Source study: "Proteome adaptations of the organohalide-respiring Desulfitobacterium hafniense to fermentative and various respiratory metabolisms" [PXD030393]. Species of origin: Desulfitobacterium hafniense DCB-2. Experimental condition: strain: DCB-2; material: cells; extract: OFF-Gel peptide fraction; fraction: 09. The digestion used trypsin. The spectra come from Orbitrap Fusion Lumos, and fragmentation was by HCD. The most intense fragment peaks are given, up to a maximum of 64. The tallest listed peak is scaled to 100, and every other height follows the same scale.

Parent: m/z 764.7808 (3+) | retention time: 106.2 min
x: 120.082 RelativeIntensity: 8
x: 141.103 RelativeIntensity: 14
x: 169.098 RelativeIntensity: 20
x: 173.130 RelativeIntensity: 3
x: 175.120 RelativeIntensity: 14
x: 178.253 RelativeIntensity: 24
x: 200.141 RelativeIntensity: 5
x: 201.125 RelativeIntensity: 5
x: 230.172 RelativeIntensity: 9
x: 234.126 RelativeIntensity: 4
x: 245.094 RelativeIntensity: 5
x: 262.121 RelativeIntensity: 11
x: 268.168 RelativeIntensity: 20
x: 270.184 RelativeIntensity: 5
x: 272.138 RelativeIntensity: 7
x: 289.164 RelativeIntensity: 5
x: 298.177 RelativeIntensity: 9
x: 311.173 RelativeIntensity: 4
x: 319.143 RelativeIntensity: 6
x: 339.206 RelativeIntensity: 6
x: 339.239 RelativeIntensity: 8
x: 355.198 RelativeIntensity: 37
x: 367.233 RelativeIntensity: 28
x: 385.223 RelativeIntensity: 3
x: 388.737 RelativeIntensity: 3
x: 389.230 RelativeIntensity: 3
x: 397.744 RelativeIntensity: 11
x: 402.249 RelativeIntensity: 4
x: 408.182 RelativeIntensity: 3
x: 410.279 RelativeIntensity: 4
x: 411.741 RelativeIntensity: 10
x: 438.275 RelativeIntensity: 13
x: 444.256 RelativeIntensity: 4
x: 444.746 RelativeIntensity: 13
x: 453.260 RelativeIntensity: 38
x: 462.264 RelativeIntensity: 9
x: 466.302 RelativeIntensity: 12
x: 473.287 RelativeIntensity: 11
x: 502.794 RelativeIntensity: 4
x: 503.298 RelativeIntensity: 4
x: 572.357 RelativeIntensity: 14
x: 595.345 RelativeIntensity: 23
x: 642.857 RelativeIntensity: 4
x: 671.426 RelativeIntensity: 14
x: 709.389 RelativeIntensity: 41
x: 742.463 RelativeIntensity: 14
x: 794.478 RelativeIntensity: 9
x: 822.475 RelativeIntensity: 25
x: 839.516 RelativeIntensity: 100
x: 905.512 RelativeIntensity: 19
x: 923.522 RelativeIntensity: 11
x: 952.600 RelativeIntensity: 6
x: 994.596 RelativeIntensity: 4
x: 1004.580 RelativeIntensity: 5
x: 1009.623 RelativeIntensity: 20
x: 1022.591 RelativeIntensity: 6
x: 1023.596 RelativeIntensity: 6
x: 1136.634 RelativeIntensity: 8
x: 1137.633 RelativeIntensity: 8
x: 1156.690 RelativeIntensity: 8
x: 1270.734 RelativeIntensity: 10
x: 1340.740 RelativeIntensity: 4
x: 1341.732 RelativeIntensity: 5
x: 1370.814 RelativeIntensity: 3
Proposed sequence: (tmt)-HVENITVNFGLPAVVAINR - 99%
Modifications: a TMT 6/10/11-plex tag on the N-terminus; Precursor mass error: +11.0 ppm; Matched intensity: 88%; Bond coverage: 18 of 18; Organism: Desulfitobacterium hafniense
Matched peaks:
F immonium 120.082
internal-PA-CO 141.103
internal-PA 169.098
internal-TV-CO 173.130
y1 175.120
internal-TV 201.125
cleaved tag 230.172
internal-NF-CO 234.126
internal-NF 262.121
internal-GLP 268.168
internal-AVV 270.184
y2-NH3 272.138
y2 289.164
b3^2+ 298.177
internal-NFG 319.143
internal-GLPA 339.206
a1 339.239
b4^2+ 355.198
b1 367.233
y3-NH3 385.223
y3 402.249
b5^2+ 411.741
internal-PAVVA 438.275
b6-H2O^2+ 453.260
b6^2+ 462.264
b2 466.302
y4 473.287
b7-H2O^2+ 502.794
b7-H2O^2+ isotope 503.298
y5 572.357
b3 595.345
y6 671.426
b4 709.389
y7 742.463
a5 794.478
b5 822.475
y8 839.516
b6-H2O 905.512
b6 923.522
y9 952.600
a7 994.596
b7-H2O 1004.580
y10 1009.623
b7 1022.591
b7 isotope 1023.596
b8 1136.634
b8 isotope 1137.633
y11 1156.690
y12 1270.734